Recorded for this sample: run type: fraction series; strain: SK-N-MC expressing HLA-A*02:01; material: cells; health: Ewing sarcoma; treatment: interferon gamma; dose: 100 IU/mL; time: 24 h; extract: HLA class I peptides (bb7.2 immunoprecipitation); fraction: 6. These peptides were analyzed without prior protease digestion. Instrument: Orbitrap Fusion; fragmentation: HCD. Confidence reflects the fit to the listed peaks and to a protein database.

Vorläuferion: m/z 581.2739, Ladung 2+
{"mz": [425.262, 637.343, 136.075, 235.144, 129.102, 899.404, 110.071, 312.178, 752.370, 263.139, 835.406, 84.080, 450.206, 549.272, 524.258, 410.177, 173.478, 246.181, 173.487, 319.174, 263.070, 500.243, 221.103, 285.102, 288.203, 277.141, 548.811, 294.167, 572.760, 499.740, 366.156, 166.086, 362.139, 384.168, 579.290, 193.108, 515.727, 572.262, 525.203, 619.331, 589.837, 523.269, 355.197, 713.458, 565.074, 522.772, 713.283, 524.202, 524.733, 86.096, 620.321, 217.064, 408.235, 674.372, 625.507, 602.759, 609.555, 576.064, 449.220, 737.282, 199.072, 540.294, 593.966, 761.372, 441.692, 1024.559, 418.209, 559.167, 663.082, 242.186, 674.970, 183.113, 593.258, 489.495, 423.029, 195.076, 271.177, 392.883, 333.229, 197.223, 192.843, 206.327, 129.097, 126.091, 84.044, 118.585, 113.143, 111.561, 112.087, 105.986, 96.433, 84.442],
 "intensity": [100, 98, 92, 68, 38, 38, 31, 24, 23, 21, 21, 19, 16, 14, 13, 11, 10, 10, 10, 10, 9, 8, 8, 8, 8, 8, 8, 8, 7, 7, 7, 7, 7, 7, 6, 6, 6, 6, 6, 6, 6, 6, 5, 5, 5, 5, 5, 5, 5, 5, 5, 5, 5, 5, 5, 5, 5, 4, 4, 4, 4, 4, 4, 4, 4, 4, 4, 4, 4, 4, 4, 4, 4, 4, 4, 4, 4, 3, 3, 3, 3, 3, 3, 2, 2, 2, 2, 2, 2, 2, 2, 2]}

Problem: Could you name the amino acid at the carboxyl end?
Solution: Leucine or isoleucine [L/I].

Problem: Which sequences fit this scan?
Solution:
1. YVM(ox)DPDHRL (almost certain)

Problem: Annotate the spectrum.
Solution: 288.203 = y2 | 425.262 = y3 | 540.294 = y4 | 637.343 = y5 | 319.174 = y5(2+) | 752.370 = y6 | 899.404 = y7 | 450.206 = y7(2+) | 499.740 = y8(2+) | 263.139 = b2 | 410.177 = b3 | 525.203 = b4 | 737.282 = b6 | 515.727 = b8(2+) | 271.177 = y2-17 | 408.235 = y3-17 | 619.331 = y5-18 | 620.321 = y5-17 | 835.406 = y7-64 | 418.209 = y7-64(2+) | 441.692 = y7-17(2+) | 235.144 = a2 | 549.272 = prec-64(2+) | 572.262 = prec-18(2+) | 572.760 = prec-17(2+) | 263.070 = M(ox)D internal | 294.167 = HR internal | 362.139 = VM(ox)D internal | 86.096 = immonium L/I | 110.071 = immonium H | 112.087 = immonium R-17 | 136.075 = immonium Y | 500.243 = y8(2+) isotope

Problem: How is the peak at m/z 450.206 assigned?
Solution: You are looking at y7(2+) at m/z 450.206, which corresponds to the last 7 residues (MDPDHRL), charge 2+.